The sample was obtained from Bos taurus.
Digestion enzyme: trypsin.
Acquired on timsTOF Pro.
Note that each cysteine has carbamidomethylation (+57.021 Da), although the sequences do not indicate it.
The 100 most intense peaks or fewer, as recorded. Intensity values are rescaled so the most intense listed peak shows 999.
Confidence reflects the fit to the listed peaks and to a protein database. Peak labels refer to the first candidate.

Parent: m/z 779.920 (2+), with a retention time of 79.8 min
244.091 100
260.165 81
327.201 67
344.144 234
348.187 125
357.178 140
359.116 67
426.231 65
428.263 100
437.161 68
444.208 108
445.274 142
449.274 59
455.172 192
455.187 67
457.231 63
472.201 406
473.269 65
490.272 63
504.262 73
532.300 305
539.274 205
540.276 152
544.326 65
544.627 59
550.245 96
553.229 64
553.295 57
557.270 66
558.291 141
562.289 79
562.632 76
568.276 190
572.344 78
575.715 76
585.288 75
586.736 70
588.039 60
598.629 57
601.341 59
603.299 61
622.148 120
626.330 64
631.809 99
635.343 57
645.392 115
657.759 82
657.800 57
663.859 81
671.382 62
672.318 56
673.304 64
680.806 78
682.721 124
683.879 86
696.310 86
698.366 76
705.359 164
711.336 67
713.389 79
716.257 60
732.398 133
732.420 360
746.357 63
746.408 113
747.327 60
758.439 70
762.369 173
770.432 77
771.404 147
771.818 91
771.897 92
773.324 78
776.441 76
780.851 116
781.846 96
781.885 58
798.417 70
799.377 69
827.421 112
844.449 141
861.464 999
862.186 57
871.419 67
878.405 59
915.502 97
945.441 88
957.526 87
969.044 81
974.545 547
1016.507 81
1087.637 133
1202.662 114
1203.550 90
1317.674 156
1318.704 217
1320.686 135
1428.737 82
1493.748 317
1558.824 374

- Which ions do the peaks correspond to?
  445.27 y4
532.30 y5
645.39 y6
732.42 y7
861.46 y8
974.55 y9
1087.64 y10
544.33 y10++
1202.66 y11
1317.67 y12
357.18 b3
472.20 b4
585.29 b5
698.37 b6
827.42 b7
844.45 y8-NH3
957.53 y9-NH3
1428.74 y13-NH3
455.17 b4-NH3
444.21 a4
771.40 precursor-NH3++
1558.82 precursor
344.14 int DDI
359.12 int QDD

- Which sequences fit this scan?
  {"LQDDILESLSQGIK": 0.99}

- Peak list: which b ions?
  b3, b4, b5, b6 and b7.

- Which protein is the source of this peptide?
  DENN domain containing 2D (DENND2D, F1N1V1), residues 357 to 370.

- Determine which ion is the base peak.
  The signal at m/z 861.464 corresponds to y8, namely the last 8 residues (ESLSQGIK), charge 1+.